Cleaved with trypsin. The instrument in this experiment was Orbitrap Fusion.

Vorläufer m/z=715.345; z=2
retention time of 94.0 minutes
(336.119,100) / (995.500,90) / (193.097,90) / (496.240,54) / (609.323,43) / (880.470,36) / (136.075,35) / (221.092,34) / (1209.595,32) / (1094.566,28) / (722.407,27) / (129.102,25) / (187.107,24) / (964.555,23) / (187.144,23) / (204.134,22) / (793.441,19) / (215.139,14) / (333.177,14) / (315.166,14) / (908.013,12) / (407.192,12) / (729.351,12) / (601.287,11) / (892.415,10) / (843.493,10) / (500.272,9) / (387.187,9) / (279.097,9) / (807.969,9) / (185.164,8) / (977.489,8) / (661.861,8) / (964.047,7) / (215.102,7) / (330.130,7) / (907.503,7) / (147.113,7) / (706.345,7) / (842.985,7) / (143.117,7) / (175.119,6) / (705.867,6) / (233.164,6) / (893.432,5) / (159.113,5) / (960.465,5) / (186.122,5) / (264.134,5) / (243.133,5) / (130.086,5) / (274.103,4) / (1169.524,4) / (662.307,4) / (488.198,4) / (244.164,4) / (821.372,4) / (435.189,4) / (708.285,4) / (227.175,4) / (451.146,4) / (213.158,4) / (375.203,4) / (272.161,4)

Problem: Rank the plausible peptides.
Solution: {"GYDVDSAIIYEGK": 0.99}

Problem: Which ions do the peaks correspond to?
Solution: y1-H2O+ at 129.102, y1-NH3+ at 130.086, imm(Y) at 136.075, y1+ at 147.113, y2-H2O+ at 186.122, y2-NH3+ at 187.107, a2+ at 193.097, y2+ at 204.134, DV internal at 215.102, b2+ at 221.092, II internal at 227.175, SAI internal at 272.161, DSA internal at 274.103, YD internal at 279.097, y3-H2O+ at 315.166, DVD internal at 330.130, y3+ at 333.177, b3+ at 336.119, DSAI internal at 387.187, a4+ at 407.192, b4+ at 435.189, y4+ at 496.240, y5+ at 609.323, precursor-H2O++ at 706.345, b7+ at 708.285, y6+ at 722.407, y7+ at 793.441, b8+ at 821.372, y8+ at 880.470, y9-H2O+ at 977.489, y9+ at 995.500, y10+ at 1094.566, y11+ at 1209.595

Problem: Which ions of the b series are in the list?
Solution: b2, b3, b4, b7 and b8.

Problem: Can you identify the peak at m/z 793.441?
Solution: m/z: 793.441 | Ion: y7+ | Description: the last 7 residues (AIIYEGK), charge 1+

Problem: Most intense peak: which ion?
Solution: At m/z 336.119: b3+, corresponding to the first 3 residues (GYD), charge 1+.

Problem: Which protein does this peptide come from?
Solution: Adenine phosphoribosyltransferase (apt, A0A3E2VCH0, Enterocloster citroniae), residues 162 to 174 (not unique: other genes encoding it, 1).